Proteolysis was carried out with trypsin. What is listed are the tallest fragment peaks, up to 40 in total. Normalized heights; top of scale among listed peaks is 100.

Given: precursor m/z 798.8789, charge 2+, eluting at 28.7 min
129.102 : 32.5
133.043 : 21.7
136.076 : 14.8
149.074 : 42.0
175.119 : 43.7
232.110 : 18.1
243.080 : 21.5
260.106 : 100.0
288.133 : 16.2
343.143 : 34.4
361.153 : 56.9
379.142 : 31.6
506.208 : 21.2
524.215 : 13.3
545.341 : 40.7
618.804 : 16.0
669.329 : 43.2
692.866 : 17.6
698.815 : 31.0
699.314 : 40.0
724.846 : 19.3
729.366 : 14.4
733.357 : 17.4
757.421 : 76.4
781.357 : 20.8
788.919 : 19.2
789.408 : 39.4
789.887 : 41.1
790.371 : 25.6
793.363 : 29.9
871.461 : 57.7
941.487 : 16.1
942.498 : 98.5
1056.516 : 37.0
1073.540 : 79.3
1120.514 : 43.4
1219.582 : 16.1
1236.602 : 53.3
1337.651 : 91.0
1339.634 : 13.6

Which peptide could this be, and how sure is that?
MQTYMANPDKIER
Match probability: 99%

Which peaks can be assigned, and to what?
immonium Y 136.076, y1 175.119, a2 232.110, b2-NH3 243.080, b2 260.106, b3-H2O 343.143, b3 361.153, b4-H2O 506.208, b4 524.215, y4 545.341, y10^2 618.804, y11^2 669.329, y12-NH3^2 724.846, y12^2 733.357, y6 757.421, parent-NH3^2 790.371, y7 871.461, y8 942.498, y9-NH3 1056.516, y9 1073.540, y10-NH3 1219.582, y10 1236.602, y11 1337.651

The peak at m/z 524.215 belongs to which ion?
The signal at m/z 524.215 is annotated b4: the first 4 residues (MQTY), charge 1+.

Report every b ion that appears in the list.
b2, b3 and b4.

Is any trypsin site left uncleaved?
1: after K10.

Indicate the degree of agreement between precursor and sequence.
Against the calculated m/z of 798.8791, the error is -0.2 ppm.